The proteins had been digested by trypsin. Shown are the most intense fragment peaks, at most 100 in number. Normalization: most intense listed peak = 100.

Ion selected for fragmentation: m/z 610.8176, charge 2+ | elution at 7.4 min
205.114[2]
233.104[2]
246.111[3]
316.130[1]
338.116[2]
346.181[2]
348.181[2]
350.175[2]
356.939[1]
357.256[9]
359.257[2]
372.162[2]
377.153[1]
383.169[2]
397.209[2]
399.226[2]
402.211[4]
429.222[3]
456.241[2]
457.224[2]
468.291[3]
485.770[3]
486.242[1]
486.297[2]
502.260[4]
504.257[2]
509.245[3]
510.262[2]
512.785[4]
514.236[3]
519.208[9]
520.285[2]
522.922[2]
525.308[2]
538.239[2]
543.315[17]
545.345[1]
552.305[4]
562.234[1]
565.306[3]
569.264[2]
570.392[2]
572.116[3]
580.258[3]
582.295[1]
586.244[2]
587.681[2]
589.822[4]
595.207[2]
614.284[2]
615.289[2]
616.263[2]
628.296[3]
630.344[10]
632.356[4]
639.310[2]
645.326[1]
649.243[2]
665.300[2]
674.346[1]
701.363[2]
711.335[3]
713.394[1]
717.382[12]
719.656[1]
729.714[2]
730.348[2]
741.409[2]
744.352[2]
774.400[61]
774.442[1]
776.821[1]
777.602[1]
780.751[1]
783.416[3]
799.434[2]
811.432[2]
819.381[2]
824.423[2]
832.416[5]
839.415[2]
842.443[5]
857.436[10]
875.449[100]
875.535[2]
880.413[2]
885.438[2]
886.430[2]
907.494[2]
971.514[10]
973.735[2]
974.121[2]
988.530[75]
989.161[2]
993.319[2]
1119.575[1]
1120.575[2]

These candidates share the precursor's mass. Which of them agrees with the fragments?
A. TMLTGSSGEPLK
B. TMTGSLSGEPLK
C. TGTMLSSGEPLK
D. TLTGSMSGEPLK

Answer: A

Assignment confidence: 99%
Peak identities:
int(TGS): 246.111
b3: 346.181
y3: 357.256
int(GEPL): 397.209
b4-H2O: 429.222
y4-H2O: 468.291
y10-H2O²⁺: 485.770
b5-H2O: 486.242
y4: 486.297
b5: 504.257
y5-H2O: 525.308
y5: 543.315
y6: 630.344
y7: 717.382
y8: 774.400
y9-H2O: 857.436
y9: 875.449
y10-NH3: 971.514
y10: 988.530
y11: 1119.575